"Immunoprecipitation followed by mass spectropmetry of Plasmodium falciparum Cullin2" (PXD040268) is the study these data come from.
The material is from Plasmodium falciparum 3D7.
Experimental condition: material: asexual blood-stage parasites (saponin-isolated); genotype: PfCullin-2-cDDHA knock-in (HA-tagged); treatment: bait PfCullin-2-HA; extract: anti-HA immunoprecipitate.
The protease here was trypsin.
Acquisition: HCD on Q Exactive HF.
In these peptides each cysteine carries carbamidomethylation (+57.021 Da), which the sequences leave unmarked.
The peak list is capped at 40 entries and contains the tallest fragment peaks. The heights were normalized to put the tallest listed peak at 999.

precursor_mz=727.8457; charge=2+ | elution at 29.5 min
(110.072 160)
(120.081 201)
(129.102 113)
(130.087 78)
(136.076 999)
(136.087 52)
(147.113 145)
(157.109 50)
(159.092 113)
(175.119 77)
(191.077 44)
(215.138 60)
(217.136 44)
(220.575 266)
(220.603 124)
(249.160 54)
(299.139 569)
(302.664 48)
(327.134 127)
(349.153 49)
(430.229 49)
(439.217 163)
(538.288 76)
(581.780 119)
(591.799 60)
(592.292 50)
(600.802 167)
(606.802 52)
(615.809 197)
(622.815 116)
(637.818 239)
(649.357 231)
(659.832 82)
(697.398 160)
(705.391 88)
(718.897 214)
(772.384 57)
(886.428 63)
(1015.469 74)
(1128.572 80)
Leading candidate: YYLENSFVYEK (prob. 0.99)
PTMs: none; Elemental formula: C70H95N13O21; Calculated mass: 1453.6765 Da; Bonds covered: 7 of 10; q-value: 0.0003; Protein match: Uncharacterized protein (PF3D7_0922800, C0H552); Residues: 2442-2452; Protein's organism: Plasmodium falciparum; Neutral mass: 1453.677 Da
Assigned peaks:
y1 147.113
y3 439.217
y4 538.288
y6 772.384
y7 886.428
y8 1015.469
y9 1128.572
b2 327.134
y1-H2O 129.102
y1-NH3 130.087
a2 299.139
internal-NSF 349.153
imm F 120.081
imm Y 136.076